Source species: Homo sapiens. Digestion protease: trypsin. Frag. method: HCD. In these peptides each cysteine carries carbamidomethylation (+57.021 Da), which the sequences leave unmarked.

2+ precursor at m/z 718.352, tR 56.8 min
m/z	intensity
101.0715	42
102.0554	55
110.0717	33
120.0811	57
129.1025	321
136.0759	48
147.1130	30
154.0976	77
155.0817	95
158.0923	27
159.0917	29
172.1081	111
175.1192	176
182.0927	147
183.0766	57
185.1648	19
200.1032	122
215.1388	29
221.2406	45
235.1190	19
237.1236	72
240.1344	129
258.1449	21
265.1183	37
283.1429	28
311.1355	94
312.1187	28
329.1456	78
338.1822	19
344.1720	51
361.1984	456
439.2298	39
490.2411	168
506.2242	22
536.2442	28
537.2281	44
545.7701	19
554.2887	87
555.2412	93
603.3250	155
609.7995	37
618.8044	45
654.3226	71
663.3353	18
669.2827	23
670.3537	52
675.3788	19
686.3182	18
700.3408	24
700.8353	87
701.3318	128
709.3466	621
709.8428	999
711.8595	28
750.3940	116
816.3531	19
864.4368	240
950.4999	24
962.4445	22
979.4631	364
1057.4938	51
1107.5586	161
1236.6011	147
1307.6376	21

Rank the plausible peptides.
1. QAEKDNFLEWR - very strong

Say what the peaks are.
a1 101.0715
imm E 102.0554
imm F 120.0811
y1-NH3 158.0923
imm W 159.0917
a2 172.1081
y1 175.1192
b2-H2O 182.0927
b2-NH3 183.0766
b2 200.1032
int EK-H2O 240.1344
int EK 258.1449
b3-H2O 311.1355
b3-NH3 312.1187
b3 329.1456
y2-NH3 344.1720
y2 361.1984
b4-H2O 439.2298
y3 490.2411
y8-NH3 2+ 545.7701
y8 2+ 554.2887
b5-NH3 555.2412
y4 603.3250
y9-H2O 2+ 609.7995
y9 2+ 618.8044
y10 2+ 654.3226
b6-NH3 669.2827
precursor-H2O 2+ 709.3466
precursor-NH3 2+ 709.8428
y5 750.3940
b7-NH3 816.3531
y6 864.4368
y7-NH3 962.4445
y7 979.4631
b9-H2O 1057.4938
y8 1107.5586
y9 1236.6011
y10 1307.6376